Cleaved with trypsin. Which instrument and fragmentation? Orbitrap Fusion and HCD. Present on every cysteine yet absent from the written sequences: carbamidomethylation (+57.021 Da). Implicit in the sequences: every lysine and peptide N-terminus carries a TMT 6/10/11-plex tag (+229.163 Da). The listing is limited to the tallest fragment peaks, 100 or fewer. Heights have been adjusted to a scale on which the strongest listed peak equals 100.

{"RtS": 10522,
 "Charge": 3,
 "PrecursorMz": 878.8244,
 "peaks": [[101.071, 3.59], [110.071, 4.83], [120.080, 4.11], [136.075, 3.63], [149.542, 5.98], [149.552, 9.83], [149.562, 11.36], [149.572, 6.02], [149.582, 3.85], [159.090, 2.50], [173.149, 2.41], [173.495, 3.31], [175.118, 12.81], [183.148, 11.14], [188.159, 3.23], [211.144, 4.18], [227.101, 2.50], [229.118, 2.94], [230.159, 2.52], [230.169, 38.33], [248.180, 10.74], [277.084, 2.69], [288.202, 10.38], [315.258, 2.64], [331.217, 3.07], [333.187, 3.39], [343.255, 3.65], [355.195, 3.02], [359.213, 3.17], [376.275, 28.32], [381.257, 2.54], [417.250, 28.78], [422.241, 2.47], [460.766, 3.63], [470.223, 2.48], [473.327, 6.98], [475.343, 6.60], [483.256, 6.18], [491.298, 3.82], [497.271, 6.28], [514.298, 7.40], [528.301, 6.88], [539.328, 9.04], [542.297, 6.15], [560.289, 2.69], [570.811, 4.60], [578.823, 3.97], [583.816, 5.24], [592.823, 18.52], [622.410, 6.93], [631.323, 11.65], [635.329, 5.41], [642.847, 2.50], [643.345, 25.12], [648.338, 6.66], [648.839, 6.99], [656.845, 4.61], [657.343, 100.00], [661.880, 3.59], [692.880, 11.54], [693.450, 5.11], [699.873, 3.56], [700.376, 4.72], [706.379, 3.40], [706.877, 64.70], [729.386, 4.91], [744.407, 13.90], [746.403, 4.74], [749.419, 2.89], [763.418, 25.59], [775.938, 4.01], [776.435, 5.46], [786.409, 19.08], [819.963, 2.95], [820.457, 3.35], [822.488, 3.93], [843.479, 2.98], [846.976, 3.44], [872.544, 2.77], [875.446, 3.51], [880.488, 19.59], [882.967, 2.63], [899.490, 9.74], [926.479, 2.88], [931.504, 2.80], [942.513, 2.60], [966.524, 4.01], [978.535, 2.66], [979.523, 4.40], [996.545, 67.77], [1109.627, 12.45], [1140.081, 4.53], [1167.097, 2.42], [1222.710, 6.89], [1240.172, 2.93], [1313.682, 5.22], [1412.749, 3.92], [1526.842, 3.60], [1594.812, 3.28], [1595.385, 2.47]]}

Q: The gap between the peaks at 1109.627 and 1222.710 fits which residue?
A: A residue mass of 113.084, that of leucine or isoleucine (L/I), matches the observed gap of 113.083.

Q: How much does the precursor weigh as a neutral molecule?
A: 2633.451 Da; that is (m/z − 1.00728) times 3.

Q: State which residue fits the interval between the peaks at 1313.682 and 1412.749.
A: The gap amounts to 99.067; the matching residue is valine (V) at residue mass 99.068.

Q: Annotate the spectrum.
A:
175.12: y1
288.20: y2
514.30: y4
729.39: y6
786.41: y7
899.49: y8
996.55: y9
1109.63: y10
1222.71: y11
776.44: y14 2+
460.77: b4 2+
542.30: b5 2+
592.82: b6 2+
1313.68: b7
657.34: b7 2+
1412.75: b8
706.88: b8 2+
763.42: b9 2+
819.96: b10 2+
497.27: y4-NH3
978.54: y9-H2O
979.52: y9-NH3
583.82: b6-H2O 2+
648.34: b7-H2O 2+
183.15: int. LP-CO
211.14: int. LP
227.10: int. PE
229.12: int. EV
355.20: int. PLGS
483.26: int. PLGSQ
101.07: immonium Q
136.08: immonium Y
230.17: whole tag
648.84: b7-H2O 2+ isotope
820.46: b10 2+ isotope

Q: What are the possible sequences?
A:
1. MKDSYTEVLLPLGSQPELR - 99%

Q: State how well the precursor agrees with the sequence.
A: Expected m/z 878.8241; deviation +0.4 ppm.

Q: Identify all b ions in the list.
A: b4, b5, b6, b7, b8, b9 and b10.

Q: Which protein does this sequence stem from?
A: Acyl-CoA thioesterase 9 (ACOT9, A0A8W4FG64), residues 102 to 120.

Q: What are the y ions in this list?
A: y1, y2, y4, y6, y7, y8, y9, y10, y11 and y14.